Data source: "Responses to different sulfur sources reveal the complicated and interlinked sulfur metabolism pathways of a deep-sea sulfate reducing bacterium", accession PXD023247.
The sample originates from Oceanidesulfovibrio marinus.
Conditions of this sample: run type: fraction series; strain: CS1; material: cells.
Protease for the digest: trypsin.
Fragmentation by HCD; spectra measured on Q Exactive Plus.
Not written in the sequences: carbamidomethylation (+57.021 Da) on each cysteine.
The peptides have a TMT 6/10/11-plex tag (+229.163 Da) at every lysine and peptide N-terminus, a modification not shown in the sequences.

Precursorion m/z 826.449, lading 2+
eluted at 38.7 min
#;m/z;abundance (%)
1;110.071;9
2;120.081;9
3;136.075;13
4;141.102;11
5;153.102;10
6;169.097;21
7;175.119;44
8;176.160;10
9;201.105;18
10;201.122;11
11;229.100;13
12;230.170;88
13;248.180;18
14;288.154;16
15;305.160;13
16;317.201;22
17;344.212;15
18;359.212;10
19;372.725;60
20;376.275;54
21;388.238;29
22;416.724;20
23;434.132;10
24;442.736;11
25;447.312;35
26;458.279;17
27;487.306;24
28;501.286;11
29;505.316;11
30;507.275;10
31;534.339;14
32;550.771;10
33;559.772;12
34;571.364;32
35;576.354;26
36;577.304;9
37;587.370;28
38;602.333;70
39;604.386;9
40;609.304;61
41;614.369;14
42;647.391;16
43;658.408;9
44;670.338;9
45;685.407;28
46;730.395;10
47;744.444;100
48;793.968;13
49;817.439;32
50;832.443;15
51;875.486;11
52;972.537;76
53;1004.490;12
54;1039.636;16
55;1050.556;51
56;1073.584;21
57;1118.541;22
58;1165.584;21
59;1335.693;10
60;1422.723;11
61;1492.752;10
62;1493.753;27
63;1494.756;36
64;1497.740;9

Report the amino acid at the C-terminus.
That is arginine (R).

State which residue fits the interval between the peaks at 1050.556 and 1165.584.
The spacing of 115.028 matches aspartate (D), whose residue mass is 115.027.

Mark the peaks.
Imm-F = 120.081 | y1 = 175.119 | cleaved tag = 230.170 | y2-NH3 = 305.160 | b1 = 317.201 | b2 = 388.238 | b3 = 487.306 | y4 = 534.339 | b4 = 602.333 | b6 = 730.395 | precursor-H2O 2+ = 817.439 | y10 = 1050.556 | b10 = 1118.541 | y11 = 1165.584 | y13 = 1335.693

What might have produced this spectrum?
1. SAVDGATASELVFR (very high, 99%)
Further peaks fit a co-eluting peptide: EVLNM[Oxidation]GDNVSVTPMPAEAK, charge 3, m/z 826.10; its peaks: y1 = 376.275 | y2 = 447.312 | b2 = 458.279 | b3 = 571.364 | y3 = 576.354 | y4 = 647.391 | b4 = 685.407 | y5 = 744.444 | b5 = 832.443 | y6 = 875.486 | y7 = 972.537 | b7 = 1004.490 | y8 = 1073.584